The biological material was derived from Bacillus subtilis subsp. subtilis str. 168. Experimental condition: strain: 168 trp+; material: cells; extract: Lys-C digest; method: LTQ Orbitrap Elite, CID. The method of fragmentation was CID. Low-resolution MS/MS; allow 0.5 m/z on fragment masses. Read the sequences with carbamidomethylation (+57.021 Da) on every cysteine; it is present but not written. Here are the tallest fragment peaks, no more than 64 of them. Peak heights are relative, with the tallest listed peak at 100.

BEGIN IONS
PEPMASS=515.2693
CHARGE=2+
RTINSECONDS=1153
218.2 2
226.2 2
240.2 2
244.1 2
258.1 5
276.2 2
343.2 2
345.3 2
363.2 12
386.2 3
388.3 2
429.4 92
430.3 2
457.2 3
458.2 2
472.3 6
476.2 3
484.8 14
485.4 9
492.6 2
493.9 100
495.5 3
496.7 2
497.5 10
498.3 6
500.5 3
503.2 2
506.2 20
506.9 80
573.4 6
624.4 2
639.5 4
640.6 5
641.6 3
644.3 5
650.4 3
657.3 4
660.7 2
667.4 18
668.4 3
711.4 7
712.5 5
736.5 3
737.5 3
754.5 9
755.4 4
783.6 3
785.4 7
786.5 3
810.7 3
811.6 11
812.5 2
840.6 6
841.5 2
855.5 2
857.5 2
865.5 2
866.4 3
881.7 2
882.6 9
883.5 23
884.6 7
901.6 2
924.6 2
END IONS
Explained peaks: 276.2: y(2) +EK | 363.2: y(3) +S | 573.4: y(5) +PI | 644.3: y(6) +A | 857.5: y(8) +GR | 429.4: y(8)++ | 386.2: b(3) +[Carbamyl]-EGR | 457.2: b(4) +A | 667.4: b(6) +PI | 754.5: b(7) +S | 883.5: b(8) +E | 783.6: y(7)-NH3 | 840.6: y(8)-NH3 | 650.4: b(6)-NH3 | 736.5: b(7)-H2O | 865.5: b(8)-H2O | 866.4: b(8)-NH3 | 855.5: a(8) | 506.2: precursor-H2O++ | 668.4: b(6) isotope | 755.4: b(7) isotope | 841.5: y(8)-NH3 isotope | 884.6: b(8) isotope
Likeliest peptide: [Carbamyl]-EGRAPISEK (85%) or none of these (15%)
Formula: C42H72N14O16; Backbone bonds with an ion: 6 of 8; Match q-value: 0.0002; From protein: Lactate utilization protein B (lutB, O07021); Species: Bacillus subtilis; Measured neutral mass: 1028.524 Da